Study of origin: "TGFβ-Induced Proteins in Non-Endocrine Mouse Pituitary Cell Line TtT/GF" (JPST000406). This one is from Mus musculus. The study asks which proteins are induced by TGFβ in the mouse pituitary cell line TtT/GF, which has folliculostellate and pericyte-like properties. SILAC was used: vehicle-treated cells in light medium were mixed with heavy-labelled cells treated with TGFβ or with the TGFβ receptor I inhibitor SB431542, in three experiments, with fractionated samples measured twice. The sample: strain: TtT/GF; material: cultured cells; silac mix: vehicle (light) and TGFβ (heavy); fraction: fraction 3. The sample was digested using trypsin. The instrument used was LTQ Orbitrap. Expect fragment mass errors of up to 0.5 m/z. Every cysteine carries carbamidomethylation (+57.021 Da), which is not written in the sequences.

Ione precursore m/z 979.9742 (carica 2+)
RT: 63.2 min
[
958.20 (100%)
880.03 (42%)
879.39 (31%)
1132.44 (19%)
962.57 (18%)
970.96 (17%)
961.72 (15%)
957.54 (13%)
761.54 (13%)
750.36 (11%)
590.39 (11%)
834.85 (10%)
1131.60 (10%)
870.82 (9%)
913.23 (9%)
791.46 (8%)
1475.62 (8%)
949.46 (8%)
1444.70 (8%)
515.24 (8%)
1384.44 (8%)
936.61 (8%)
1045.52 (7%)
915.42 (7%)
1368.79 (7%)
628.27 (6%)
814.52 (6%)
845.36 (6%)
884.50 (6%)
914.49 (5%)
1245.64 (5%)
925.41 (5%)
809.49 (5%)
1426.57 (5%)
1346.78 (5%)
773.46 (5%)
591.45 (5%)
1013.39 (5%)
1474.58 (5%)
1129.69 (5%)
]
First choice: SLPSVETLGCTSVICSDK[Label:13C(6)], probability 99%
Mods: a heavy SILAC label on K18; Elemental formula: C74[13C]6H137N21O31S2; Theoretical neutral mass: 1957.9432 Da; Explained intensity: 33%; Bond coverage: 10 of 17; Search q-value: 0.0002; Neutral mass: 1957.934 Da
Matched peaks: {"y4": 515.24, "y5": 628.27, "y7": 814.52, "y8": 915.42, "y10": 1132.44, "y11": 1245.64, "y13": 1475.62, "y16++": 880.03, "y17++": 936.61, "b9": 884.50, "b14": 1444.70, "y16-H2O++": 870.82, "b8-H2O": 809.49, "b14-H2O": 1426.57, "parent-H2O++": 970.96}